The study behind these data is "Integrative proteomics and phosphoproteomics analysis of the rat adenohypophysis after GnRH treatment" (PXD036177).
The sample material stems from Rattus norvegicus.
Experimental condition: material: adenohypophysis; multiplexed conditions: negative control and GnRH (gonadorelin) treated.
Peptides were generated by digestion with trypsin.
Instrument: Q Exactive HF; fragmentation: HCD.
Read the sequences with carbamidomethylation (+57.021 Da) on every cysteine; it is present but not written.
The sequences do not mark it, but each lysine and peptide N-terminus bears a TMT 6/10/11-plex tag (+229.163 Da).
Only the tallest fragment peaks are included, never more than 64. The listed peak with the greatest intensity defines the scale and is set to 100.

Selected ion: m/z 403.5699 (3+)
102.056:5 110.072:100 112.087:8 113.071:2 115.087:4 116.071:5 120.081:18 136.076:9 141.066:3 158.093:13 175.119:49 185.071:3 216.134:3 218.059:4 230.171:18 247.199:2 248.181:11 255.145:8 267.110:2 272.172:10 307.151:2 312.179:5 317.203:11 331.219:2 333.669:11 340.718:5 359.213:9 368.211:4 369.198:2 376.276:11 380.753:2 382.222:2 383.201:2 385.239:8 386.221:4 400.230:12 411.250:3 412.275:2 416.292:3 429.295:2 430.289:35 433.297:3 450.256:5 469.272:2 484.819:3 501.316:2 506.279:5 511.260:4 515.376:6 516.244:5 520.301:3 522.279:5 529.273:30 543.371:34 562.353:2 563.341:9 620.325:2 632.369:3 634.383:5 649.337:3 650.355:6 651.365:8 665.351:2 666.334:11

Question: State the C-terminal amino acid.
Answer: Arginine, i.e. R.

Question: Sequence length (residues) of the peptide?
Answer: Length: 8 residues.

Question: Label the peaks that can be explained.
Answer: y1 at 175.119, y2 at 272.172, y3 at 400.230, y4 at 529.273, y5 at 666.334, y5++ at 333.669, b1 at 317.203, b2 at 430.289, b3 at 543.371, b4++ at 340.718, b6++ at 469.272, y1-NH3 at 158.093, y2-NH3 at 255.145, y3-H2O at 382.222, y3-NH3 at 383.201, y4-H2O at 511.260, b2-H2O at 412.275, a3 at 515.376, internal HE at 267.110, E immonium at 102.056, H immonium at 110.072, R-NH3 immonium at 112.087, cleaved tag at 230.171

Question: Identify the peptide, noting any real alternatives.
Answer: SLLHEQPR (99%)

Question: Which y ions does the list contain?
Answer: y1, y2, y3, y4 and y5.

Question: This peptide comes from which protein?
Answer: Kelch-like protein 22 (Klhl22, D3ZZC3), residues 596 to 603.

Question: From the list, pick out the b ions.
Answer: b1, b2, b3, b4 and b6.

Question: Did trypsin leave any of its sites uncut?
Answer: No, none.